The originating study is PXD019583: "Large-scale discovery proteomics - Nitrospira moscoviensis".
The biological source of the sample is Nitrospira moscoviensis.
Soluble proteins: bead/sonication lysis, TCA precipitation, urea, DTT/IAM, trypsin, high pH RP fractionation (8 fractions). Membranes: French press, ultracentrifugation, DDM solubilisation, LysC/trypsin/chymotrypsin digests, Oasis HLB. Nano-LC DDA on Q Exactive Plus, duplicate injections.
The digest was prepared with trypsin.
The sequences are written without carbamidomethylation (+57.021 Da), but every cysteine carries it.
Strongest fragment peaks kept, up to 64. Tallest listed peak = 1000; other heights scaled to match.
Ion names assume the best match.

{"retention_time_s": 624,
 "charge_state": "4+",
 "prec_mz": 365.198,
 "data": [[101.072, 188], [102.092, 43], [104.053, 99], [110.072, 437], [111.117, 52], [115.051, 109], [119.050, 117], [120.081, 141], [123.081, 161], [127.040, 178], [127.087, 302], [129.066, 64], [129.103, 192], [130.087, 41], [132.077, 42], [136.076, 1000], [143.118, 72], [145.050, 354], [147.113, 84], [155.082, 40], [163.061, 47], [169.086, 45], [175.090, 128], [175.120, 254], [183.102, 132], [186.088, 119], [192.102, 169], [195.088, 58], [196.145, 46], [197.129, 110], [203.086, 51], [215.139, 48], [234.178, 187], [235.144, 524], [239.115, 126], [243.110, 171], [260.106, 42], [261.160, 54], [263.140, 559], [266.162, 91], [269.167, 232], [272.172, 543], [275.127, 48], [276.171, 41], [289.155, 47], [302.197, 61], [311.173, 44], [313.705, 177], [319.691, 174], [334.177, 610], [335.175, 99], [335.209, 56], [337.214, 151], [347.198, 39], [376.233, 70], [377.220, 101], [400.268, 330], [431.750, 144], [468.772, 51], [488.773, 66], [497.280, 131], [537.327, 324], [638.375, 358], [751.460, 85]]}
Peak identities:
y1 175.120
y2 272.172
y3 400.268
y4 537.327
y4++ 269.167
y5 638.375
y5++ 319.691
y6 751.460
y6++ 376.233
y8++ 468.772
y9++ 497.280
b2 263.140
b3 334.177
y7-NH3++ 431.750
y9-NH3++ 488.773
a2 235.144
internal-GG 115.051
internal-AM-CO 175.090
internal-GQ 186.088
internal-IT-H2O 197.129
internal-AM 203.086
internal-IT 215.139
internal-TH 239.115
internal-GGQ 243.110
internal-AMG 260.106
internal-HK 266.162
imm. Q 101.072
imm. M 104.053
imm. H 110.072
imm. Y 136.076
First choice: YVAMGGQITHKPR - high, 99%
Intensity explained: 67%; Bonds covered: 10 of 12; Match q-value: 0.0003; Taxon: Nitrospira moscoviensis; Observed mass: 1456.763 Da